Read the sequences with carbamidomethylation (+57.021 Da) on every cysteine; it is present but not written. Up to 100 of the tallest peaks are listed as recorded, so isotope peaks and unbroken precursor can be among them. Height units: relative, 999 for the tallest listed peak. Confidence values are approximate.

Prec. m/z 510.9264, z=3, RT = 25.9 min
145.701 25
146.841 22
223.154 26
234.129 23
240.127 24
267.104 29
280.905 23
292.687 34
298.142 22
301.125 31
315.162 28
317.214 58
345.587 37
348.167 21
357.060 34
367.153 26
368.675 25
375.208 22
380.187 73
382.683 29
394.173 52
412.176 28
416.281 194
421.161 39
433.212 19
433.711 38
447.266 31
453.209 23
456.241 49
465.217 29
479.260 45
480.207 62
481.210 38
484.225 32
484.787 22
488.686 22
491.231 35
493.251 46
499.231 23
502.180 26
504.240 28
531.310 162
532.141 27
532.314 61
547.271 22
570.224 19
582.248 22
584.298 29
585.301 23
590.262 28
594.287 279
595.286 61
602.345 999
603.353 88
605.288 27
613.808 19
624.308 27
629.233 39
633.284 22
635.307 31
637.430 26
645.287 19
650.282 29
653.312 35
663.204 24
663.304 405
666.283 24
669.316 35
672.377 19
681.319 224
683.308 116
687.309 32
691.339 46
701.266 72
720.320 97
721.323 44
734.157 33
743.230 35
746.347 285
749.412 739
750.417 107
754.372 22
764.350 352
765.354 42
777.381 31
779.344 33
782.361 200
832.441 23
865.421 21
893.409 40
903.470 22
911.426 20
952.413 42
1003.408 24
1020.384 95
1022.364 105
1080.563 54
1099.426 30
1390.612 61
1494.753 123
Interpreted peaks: 317.214 [y3 +GIK], 416.281 [y4 +V], 531.310 [y5 +D], 602.345 [y6 +A], 749.412 [y7 +F], 375.208 [y7^2], 380.187 [b3 +IHE], 479.260 [b4 +V], 594.287 [b5 +D], 681.319 [b6 +S], 782.361 [b7 +T], 465.217 [b8^2 +F], 832.441 [y8-H2O], 663.304 [b6-H2O], 764.350 [b7-H2O], 382.683 [b7-H2O^2], 911.426 [b8-H2O], 223.154 [a2], 267.104 [int(HE)], 532.314 [y5+i], 595.286 [b5+i], 603.353 [y6+i], 750.417 [y7+i], 765.354 [b7-H2O+i]
Top hit: IHEVDSTFADVGIK, near certain, 99%
Chemical formula: C68H107N17O23
Calculated mass: 1529.7726 Da
Mass error: -9.9 ppm
Bonds covered: 9 of 13
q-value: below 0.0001
Protein's organism: Periconia digitata
Neutral mass: 1529.757 Da
Order not shown by the fragments: I1-E3, G12-K14

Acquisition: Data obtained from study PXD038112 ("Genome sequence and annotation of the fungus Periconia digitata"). The sample derives from Periconia digitata. The sample: strain: Y3 (CNCM I-4278); material: mycelium. The proteins had been digested by trypsin. The peptides were measured on timsTOF Pro.